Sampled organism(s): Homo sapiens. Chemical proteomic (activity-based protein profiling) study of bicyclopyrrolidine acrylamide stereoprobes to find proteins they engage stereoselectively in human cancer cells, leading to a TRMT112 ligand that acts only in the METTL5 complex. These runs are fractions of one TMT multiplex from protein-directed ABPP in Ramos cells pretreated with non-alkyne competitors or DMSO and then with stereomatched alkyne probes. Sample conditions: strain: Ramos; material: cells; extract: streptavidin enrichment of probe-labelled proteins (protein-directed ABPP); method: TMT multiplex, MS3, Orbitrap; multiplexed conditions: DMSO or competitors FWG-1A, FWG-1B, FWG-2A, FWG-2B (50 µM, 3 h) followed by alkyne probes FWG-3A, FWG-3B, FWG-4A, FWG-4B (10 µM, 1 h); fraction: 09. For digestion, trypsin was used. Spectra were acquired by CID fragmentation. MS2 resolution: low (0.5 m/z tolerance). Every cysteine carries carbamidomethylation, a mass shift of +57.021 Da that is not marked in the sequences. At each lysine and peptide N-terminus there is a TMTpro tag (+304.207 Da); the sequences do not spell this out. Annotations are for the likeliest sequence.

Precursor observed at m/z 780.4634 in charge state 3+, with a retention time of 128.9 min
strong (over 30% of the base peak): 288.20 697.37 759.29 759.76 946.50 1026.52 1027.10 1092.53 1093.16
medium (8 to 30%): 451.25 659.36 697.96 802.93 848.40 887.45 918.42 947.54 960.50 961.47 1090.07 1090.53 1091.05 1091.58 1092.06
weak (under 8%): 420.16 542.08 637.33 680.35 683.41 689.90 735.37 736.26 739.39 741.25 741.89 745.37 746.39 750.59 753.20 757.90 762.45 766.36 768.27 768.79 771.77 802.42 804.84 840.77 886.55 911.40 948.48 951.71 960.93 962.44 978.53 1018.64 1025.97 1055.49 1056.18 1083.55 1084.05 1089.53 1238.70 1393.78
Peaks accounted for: {"288.20": "y2+ +LR", "736.26": "y6+", "946.50": "y8+ +PL", "689.90": "y9++ +K", "420.16": "b1+ +D", "735.37": "b4+ +VSE", "848.40": "b5+ +L", "961.47": "b6+ +L", "1393.78": "b7+ +K", "697.37": "b7++", "802.42": "b9++ +PL", "887.45": "b11++ +GL", "1026.52": "b13++ +YD", "947.54": "y8+ isotope", "962.44": "b6+ isotope"}
Ranked matches:
* DVSELLKPLGLYDLR (secure, 99%)
Modifications: only the fixed ones
Chemical formula: C95[13C]14H181N21[15N]4O30
Precursor mass error: -3.1 ppm
Bond coverage: 8 of 14
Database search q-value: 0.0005
Organism: Homo sapiens
Stretches of unproven order: V2-E4, P8-L9, G10-L11, Y12-D13, L14-R15